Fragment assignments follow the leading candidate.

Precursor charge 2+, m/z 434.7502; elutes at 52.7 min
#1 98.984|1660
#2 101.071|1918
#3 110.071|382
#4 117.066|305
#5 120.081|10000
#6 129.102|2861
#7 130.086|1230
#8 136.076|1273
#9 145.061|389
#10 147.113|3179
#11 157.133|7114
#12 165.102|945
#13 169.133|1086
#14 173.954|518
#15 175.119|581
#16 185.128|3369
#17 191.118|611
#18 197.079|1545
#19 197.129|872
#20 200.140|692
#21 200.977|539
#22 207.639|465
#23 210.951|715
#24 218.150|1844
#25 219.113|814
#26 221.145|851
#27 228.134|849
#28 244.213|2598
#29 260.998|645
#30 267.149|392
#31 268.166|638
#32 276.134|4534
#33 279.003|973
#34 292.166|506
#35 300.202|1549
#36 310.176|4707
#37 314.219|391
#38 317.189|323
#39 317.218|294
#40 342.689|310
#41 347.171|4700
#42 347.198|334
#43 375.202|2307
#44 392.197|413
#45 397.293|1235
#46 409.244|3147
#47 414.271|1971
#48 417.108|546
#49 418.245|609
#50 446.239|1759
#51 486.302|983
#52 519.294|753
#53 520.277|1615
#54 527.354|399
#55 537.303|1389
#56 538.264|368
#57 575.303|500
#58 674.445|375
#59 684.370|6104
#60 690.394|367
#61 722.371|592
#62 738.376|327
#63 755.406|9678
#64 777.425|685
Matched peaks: {"immonium F": 120.081, "y6": 755.406, "a2": 157.133, "y5": 684.370, "y2": 310.176, "int. AFQ": 347.171, "int. FQ": 276.134, "b2": 185.128, "y1": 147.113, "y3": 409.244, "y1-H2O": 129.102, "int. FQV": 375.202, "immonium Q": 101.071, "int. AFQV": 446.239, "y4-NH3": 520.277, "y4": 537.303, "immonium Y": 136.076, "y1-NH3": 130.086, "int. QV": 228.134, "int. AF": 219.113, "y4-H2O": 519.294, "int. QV-CO": 200.140, "int. AF-CO": 191.118, "y2-H2O": 292.166, "int. FQVY": 538.264, "y6-NH3": 738.376, "y5 2+": 342.689}
Proposed peptide: IAFQVYK (0.99)
Elemental formula: C43H65N9O10 | Theoretical neutral mass: 867.4854 Da | Mass error: +0.5 ppm | Cleavages seen: 6 of 6

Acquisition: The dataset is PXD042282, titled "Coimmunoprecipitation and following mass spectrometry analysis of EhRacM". The analysed material came from Entamoeba histolytica HM-1:IMSS. DSP crosslinking, anti-HA agarose immunoprecipitation, HA-peptide elution; SP3 cleanup, reduction/alkylation, on-bead trypsin digestion; nanoLC C18 reverse-phase, Orbitrap Fusion Lumos DDA with HCD; Mascot/Scaffold search. Sample details: strain: HM-1:IMSS; material: trophozoites; genotype: HA-EhRacM overexpression; treatment: DSP crosslinking; medium: BIS medium; extract: anti-HA co-immunoprecipitation eluate. The proteins had been digested by trypsin. Acquisition instrument: Orbitrap Fusion Lumos.